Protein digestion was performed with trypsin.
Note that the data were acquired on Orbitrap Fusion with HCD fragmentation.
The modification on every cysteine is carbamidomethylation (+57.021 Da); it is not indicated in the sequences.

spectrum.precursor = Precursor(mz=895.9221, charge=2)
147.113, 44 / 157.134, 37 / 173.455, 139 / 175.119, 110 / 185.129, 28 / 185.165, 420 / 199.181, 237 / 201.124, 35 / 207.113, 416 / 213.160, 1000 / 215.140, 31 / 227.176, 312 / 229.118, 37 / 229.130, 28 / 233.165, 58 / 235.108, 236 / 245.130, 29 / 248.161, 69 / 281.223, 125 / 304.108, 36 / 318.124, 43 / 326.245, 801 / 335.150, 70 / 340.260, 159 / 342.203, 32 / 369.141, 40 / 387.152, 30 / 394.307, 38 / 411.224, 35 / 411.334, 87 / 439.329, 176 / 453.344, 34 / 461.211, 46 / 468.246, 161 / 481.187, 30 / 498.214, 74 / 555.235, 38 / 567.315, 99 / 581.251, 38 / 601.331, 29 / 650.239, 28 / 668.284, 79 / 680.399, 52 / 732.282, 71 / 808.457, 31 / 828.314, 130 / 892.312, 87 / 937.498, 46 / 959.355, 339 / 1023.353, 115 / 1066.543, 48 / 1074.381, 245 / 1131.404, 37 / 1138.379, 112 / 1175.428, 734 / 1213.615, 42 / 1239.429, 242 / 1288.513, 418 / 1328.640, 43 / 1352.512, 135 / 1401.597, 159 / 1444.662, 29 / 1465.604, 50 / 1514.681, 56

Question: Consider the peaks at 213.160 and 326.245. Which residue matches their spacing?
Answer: A gap of 113.085 fits leucine or isoleucine (L/I), residue mass 113.084.

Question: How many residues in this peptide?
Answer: Number of residues: 14.

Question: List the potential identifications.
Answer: VLLLITDMCSM(ox)YCR
Posterior probability: 0.99
Not ruled out: none

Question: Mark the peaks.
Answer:
mz,ion
213.160,b2
326.245,b3
1175.428,y9-CH4SO
185.165,a2
1288.513,y10-CH4SO
959.355,y7-CH4SO
227.176,internal LL
1074.381,y8-CH4SO
1239.429,y9
199.181,internal LL-CO
439.329,b4
1401.597,y11-CH4SO
340.260,internal LLL
1352.512,y10
828.314,y6-CH4SO
1023.353,y7
1138.379,y8
175.119,y1
411.334,a4
892.312,y6
668.284,y5-CH4SO
498.214,y3
732.282,y5
335.150,y2
1514.681,y12-CH4SO
1465.604,y11
318.124,y2-NH3
581.251,y4-CH4SO
453.344,internal LLLI
215.140,internal IT
481.187,y3-NH3

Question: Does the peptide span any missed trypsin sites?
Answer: No missed sites.

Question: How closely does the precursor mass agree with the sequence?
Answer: Computed m/z 895.9190, giving +3.4 ppm error.

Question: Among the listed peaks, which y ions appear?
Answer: y1, y2, y3, y5, y6, y7, y8, y9, y10 and y11.

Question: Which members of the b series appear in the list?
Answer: b2, b3 and b4.